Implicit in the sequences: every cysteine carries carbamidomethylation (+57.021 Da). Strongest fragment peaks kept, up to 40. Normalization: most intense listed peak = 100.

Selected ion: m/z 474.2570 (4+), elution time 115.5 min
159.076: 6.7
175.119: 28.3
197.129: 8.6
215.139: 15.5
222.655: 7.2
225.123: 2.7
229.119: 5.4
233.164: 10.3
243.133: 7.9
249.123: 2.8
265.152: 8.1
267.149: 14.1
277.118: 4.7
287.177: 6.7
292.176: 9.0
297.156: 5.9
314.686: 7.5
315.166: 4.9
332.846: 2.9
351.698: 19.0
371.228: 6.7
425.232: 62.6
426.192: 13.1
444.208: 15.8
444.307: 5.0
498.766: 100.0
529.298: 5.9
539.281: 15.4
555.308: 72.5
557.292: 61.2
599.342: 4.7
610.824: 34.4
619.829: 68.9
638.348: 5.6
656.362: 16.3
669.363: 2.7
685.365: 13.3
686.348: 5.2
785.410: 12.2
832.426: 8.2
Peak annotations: y1 +R = 175.12 | y3 +IR = 444.31 | y3++ = 222.66 | y4++ +E = 287.18 | y5++ +E = 351.70 | y6++ +F = 425.23 | y7++ +F = 498.77 | y7+++ = 332.85 | y8++ +L = 555.31 | y9++ +E = 619.83 | y10++ +V = 669.36 | b3 +DAK = 315.17 | b4 +E = 444.21 | b5 +L = 557.29 | b6 +V = 656.36 | b7 +E = 785.41 | y5-NH3 = 685.37 | y6-NH3 = 832.43 | y9-H2O++ = 610.82 | b3-H2O = 297.16 | b5-H2O = 539.28 | b6-H2O = 638.35 | a2 = 159.08 | a5 = 529.30 | EL-CO internal = 215.14 | EL-H2O internal = 225.12 | VE internal = 229.12 | EL internal = 243.13 | FE-CO internal = 249.12 | FE internal = 277.12 | KEL internal = 371.23
Possible peptides: {"DAKELVELFFEEIRR": "confident"}
Monoisotopic mass: 1892.9996 Da | Explained intensity: 89% | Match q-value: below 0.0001 | Protein: Integration host factor subunit alpha (ihfA, P0A6X9) | Residues: 22-36 | Precursor neutral mass: 1892.999 Da

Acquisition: The sample originates from Escherichia coli. Sample conditions: strain: K-12; material: cell pellet; medium: M9 minimal medium with glucose. Protein digestion was performed with trypsin. Instrument used: Q Exactive Plus. Fragmentation used: HCD.